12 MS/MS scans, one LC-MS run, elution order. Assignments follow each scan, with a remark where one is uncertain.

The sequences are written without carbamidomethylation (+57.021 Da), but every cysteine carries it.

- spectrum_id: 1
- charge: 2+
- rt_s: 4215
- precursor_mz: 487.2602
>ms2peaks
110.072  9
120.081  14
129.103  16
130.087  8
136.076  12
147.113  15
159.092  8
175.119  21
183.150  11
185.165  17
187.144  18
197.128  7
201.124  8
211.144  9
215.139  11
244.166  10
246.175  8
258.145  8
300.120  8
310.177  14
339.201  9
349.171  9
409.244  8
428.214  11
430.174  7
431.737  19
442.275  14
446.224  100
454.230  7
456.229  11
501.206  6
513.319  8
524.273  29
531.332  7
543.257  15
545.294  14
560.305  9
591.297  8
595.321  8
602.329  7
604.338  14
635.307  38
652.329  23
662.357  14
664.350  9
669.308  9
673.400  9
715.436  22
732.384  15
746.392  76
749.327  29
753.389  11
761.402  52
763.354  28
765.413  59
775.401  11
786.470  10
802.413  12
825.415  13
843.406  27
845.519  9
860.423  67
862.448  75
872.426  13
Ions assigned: 147.11 is y1, 560.31 is y5, 860.42 is y7, 543.26 is b4, 129.10 is y1-H2O, 130.09 is y1-NH3, 843.41 is y7-NH3, 159.09 is imm W
Likeliest peptide: INWENAVK
Est. probability: 99%
Could also be: n/a

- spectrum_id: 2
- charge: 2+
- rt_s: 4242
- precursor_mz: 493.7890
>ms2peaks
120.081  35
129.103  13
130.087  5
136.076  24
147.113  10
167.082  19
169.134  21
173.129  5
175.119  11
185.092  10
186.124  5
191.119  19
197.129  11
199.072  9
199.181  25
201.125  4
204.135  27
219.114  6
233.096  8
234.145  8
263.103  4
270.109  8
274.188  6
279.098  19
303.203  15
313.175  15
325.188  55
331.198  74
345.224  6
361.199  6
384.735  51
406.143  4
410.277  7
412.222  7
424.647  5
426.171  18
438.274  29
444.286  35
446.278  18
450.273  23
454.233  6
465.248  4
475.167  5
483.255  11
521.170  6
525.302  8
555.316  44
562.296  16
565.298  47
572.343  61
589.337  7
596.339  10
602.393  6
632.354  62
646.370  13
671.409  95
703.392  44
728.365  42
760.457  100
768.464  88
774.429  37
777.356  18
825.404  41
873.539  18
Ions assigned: 147.11 is y1, 234.15 is y2, 331.20 is y3, 444.29 is y4, 572.34 is y5, 671.41 is y6, 768.46 is y7, 384.74 is y7++, 219.11 is b2, 129.10 is y1-H2O, 130.09 is y1-NH3, 555.32 is y5-NH3, 191.12 is a2, 325.19 is internal PVQ, 438.27 is internal PVQL, 120.08 is imm F
Likeliest peptide: FAPVQLPSK
Est. probability: 99%
Could also be: n/a

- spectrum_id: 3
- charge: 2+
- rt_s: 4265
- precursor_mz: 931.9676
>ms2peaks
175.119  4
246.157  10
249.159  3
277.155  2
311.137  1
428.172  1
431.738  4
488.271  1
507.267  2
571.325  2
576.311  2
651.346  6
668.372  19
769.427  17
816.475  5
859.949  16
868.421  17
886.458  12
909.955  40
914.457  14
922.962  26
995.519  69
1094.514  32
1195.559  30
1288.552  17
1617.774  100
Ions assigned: 175.12 is y1, 246.16 is y2, 571.33 is y5, 668.37 is y6, 769.43 is y7, 995.52 is y9, 576.31 is y10++, 277.16 is b2, 868.42 is b6, 1094.51 is b8, 1195.56 is b9, 1617.77 is b13, 651.35 is y6-NH3, 249.16 is a2, 922.96 is parent-H2O++, 311.14 is internal YF
Likeliest peptide: LYFQCRPETPPVEAR
Est. probability: 99%
Could also be: n/a

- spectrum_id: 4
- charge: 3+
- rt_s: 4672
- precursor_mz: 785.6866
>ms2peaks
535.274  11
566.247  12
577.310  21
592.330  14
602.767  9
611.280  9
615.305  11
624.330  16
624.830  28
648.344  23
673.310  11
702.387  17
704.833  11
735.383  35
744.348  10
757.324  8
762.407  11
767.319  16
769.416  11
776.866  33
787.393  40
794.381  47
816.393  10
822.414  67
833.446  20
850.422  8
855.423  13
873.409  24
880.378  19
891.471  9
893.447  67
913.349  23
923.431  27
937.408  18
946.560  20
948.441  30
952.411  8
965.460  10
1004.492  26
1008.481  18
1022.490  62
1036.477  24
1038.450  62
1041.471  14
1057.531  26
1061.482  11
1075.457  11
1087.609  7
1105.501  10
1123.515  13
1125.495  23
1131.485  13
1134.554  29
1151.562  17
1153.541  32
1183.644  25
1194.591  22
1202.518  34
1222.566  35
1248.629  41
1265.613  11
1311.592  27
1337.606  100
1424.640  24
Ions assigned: 577.31 is y5, 648.34 is y6, 735.38 is y7, 822.41 is y8, 893.45 is y9, 1022.49 is y10, 1153.54 is y11, 744.35 is b7, 873.41 is b8, 1131.49 is b10, 566.25 is b10++, 1202.52 is b11, 767.32 is b14++, 1004.49 is y10-H2O, 1105.50 is y20-NH3++
Likeliest peptide: AGEEKTQEEEAMEASSAFSAPR
Est. probability: 90%
Could also be: n/a

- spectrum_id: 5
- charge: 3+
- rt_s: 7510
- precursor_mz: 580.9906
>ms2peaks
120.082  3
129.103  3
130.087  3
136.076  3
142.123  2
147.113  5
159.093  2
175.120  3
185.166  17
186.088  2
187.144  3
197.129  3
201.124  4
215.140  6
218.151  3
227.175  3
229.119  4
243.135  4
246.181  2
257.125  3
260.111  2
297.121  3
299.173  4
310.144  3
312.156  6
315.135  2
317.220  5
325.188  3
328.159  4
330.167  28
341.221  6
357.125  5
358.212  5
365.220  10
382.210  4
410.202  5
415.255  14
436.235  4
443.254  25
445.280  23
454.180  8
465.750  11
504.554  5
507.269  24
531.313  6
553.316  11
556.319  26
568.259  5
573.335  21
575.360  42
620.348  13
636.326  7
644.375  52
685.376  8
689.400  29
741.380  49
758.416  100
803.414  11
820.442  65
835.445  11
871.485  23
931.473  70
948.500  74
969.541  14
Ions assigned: 147.11 is y1, 246.18 is y2, 317.22 is y3, 445.28 is y5, 573.34 is y6, 644.38 is y7, 758.42 is y8, 215.14 is b2, 330.17 is b3, 443.25 is b4, 685.38 is b6, 129.10 is y1-H2O, 130.09 is y1-NH3, 197.13 is b2-H2O, 312.16 is b3-H2O, 187.14 is a2, 415.26 is a4, 186.09 is internal AN, 201.12 is internal DL-CO, 227.18 is internal LI, 229.12 is internal DL, 243.14 is internal IE, 257.13 is internal AQG, 299.17 is internal ANL, 328.16 is internal AQGA
Likeliest peptide: LTDLIEANLNAQGAAVK
Est. probability: 99%
Could also be: n/a
Likely also present: VIQMNPLFAK (2+, m/z 580.83): 218.15 is y2, 341.22 is b3, 365.22 is y3, 575.36 is y5, 689.40 is y6, 820.44 is y7, 948.50 is y8

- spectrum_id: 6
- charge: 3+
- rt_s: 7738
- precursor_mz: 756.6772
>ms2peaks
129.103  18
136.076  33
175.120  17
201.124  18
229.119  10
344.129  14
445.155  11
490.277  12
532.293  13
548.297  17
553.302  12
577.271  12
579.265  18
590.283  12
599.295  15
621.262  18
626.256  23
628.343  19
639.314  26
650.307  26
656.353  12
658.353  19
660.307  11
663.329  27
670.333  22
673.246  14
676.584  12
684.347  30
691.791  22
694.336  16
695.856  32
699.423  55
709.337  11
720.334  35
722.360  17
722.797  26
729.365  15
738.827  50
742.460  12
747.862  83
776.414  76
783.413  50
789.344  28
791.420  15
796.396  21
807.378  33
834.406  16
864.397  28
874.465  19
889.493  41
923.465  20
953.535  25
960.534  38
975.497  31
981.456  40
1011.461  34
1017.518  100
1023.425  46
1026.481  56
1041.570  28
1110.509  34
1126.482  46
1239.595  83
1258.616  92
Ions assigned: 579.27 is y5, 650.31 is y6, 1023.43 is y9, 626.26 is y11++, 684.35 is b7, 783.41 is b8, 1017.52 is b10, 656.35 is a7, 136.08 is imm Y
Likeliest peptide: IAGWGAQVYAPMDEEAKSEES
Est. probability: 90%
Could also be: n/a

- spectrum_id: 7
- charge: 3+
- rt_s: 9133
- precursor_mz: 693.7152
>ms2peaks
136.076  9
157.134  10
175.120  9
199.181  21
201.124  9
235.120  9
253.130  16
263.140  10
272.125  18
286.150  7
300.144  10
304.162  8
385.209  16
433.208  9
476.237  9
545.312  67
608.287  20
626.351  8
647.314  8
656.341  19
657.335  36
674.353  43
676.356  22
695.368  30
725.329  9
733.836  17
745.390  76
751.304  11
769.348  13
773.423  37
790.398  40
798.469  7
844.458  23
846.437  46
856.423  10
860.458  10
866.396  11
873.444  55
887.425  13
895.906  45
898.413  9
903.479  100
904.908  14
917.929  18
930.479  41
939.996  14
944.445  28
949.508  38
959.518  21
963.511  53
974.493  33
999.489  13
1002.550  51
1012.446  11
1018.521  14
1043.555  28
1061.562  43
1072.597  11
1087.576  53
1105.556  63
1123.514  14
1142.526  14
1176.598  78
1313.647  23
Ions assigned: 545.31 is y5, 674.35 is y6, 773.42 is y7, 844.46 is y8, 1018.52 is y10, 1105.56 is y11, 1176.60 is y12, 1313.65 is y13, 657.34 is y13++, 656.34 is y6-H2O, 873.44 is b17-NH3++, 157.13 is a2
Likeliest peptide: ALQQLVLHASSSAVEPMAVK
Est. probability: 90%
Could also be: n/a
Likely also present: GVDLVLNSLAEEK (2+, m/z 693.88): 272.13 is b3, 385.21 is b4, 476.24 is y4, 790.40 is y7, 903.48 is y8, 1002.55 is y9

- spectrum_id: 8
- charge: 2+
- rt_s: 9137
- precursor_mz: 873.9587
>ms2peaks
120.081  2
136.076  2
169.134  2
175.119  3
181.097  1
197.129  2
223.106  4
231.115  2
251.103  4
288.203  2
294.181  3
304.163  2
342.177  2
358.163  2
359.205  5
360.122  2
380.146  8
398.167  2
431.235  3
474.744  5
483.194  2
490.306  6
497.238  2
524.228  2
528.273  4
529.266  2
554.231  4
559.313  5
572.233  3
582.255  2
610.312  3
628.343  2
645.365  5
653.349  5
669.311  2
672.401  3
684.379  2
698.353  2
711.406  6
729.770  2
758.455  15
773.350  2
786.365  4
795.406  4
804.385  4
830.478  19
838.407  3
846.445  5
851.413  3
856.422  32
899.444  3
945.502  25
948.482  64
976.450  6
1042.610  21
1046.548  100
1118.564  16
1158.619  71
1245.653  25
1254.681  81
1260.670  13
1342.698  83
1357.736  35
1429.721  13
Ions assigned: 175.12 is y1, 304.16 is y2, 948.48 is y8, 474.74 is y8++, 1158.62 is y10, 1245.65 is y11, 1342.70 is y12, 1429.72 is y13, 358.16 is internal VEE, 120.08 is imm F, 136.08 is imm Y
Likeliest peptide: VAFSPSPLPGYVVEER
Est. probability: 99%
Could also be: n/a
Likely also present: EFDPTITDASLSLPSR (2+, m/z 874.94): 359.21 is y3, 672.40 is y6, 830.48 is y8, 945.50 is y9, 1046.55 is y10, 1357.74 is y13

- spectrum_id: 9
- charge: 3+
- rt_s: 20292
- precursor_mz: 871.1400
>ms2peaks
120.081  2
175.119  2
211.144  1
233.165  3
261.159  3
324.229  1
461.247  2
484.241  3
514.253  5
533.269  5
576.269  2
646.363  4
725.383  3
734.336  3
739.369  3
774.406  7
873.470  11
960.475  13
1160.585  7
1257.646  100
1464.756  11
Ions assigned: 175.12 is y1, 533.27 is y5, 774.41 is y7, 960.48 is y9, 1160.59 is y11, 1257.65 is y12, 261.16 is b2, 873.47 is b8, 233.17 is a2, 211.14 is internal PI, 484.24 is internal PSLAD, 514.25 is internal PTLSD, 120.08 is imm F
Likeliest peptide: FLVPTLSDPIASLPSLADQLSSSPR
Est. probability: 90%
Could also be: n/a

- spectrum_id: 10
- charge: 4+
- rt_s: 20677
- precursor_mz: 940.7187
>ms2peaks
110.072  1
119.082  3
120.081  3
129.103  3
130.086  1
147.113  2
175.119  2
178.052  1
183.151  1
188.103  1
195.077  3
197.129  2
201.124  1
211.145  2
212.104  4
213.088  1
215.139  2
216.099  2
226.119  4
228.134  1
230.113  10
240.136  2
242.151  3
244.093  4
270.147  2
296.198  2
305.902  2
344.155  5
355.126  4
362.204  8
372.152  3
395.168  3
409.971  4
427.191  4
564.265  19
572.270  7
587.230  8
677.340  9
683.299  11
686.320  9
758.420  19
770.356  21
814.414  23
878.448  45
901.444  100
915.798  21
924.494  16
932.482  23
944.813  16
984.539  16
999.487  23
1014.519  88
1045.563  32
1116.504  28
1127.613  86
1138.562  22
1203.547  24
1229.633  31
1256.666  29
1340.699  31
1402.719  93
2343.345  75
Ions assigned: 147.11 is y1, 362.20 is y3, 564.27 is y5, 677.34 is y6, 814.41 is y7, 901.44 is y8, 1014.52 is y9, 1127.61 is y10, 1402.72 is y12, 758.42 is y13++, 230.11 is b2, 344.16 is b3, 129.10 is y1-H2O, 130.09 is y1-NH3, 212.10 is b2-H2O, 213.09 is b2-NH3, 427.19 is b4-H2O, 188.10 is internal NT-CO, 201.12 is internal LS, 216.10 is internal NT, 226.12 is internal PQ, 242.15 is internal QL, 244.09 is internal QD, 372.15 is internal QDQ, 110.07 is imm H, 120.08 is imm F
Likeliest peptide: TQNTQDQLSPQDEKLEM(+15.99)ELLFQLLSHLSDSQK
Est. probability: 90%
Could also be: n/a

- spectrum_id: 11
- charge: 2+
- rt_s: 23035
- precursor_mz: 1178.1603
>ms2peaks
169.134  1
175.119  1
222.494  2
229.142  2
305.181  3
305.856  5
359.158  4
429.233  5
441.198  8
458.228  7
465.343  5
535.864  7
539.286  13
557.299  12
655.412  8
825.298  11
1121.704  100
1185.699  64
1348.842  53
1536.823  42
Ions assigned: 1185.70 is y11, 359.16 is b3, 458.23 is b4, 557.30 is b5, 441.20 is b4-NH3, 539.29 is b5-H2O, 429.23 is internal TEVV
Likeliest peptide: QTEVVILCGAVPALLM(+15.99)LLSSPK
Est. probability: 60%
Could also be: n/a

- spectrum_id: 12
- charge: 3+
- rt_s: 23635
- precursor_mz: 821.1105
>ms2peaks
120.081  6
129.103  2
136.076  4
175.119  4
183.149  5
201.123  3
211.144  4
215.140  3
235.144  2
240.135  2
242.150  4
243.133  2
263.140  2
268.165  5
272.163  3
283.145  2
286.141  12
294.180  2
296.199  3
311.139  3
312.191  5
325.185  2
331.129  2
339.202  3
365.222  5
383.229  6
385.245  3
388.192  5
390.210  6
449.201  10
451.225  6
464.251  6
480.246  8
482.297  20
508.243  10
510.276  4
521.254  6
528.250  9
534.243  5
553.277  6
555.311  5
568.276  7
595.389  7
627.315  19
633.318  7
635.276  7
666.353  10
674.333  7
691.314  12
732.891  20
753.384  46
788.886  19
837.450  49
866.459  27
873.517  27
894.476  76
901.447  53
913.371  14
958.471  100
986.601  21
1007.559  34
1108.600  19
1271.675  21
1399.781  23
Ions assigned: 528.25 is y4, 691.31 is y5, 901.45 is y7, 451.23 is y7++, 958.47 is y8, 1271.68 is y11, 286.14 is b3, 449.20 is b4, 129.10 is y1-H2O, 464.25 is y4-CH4SO, 627.32 is y5-CH4SO, 837.45 is y7-CH4SO, 894.48 is y8-CH4SO, 1007.56 is y9-CH4SO, 1108.60 is y10-CH4SO, 268.17 is internal LGP, 272.16 is internal TAV, 294.18 is internal PLT-H2O, 312.19 is internal PLT, 383.23 is internal PLTA, 385.25 is internal LTAV, 482.30 is internal PLTAV, 120.08 is imm F, 136.08 is imm Y
Likeliest peptide: ADVYFPLTAVLVTLGPLYM(+15.99)FSK
Est. probability: 90%
Could also be: n/a

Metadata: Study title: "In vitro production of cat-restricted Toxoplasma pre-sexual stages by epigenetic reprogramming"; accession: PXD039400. The study covers Homo sapiens and Toxoplasma gondii RH. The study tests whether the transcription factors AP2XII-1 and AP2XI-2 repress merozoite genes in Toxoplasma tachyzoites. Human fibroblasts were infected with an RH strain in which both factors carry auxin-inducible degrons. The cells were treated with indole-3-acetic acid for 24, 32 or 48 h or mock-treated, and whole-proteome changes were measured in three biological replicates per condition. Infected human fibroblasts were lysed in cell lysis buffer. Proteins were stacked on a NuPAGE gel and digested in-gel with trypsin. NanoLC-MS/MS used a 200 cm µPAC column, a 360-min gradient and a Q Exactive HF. Sample conditions: strain: RH AP2XII-1 mAID / AP2XI-2 mAID; material: infected human foreskin fibroblast cells; genotype: AP2XII-1 and AP2XI-2 conditional double knockdown (auxin-inducible degron); treatment: indole-3-acetic acid (AP2 depletion); time: 48 h; medium: DMEM with 10% fetal bovine serum. For digestion, trypsin was used. Spectra were acquired on Q Exactive HF.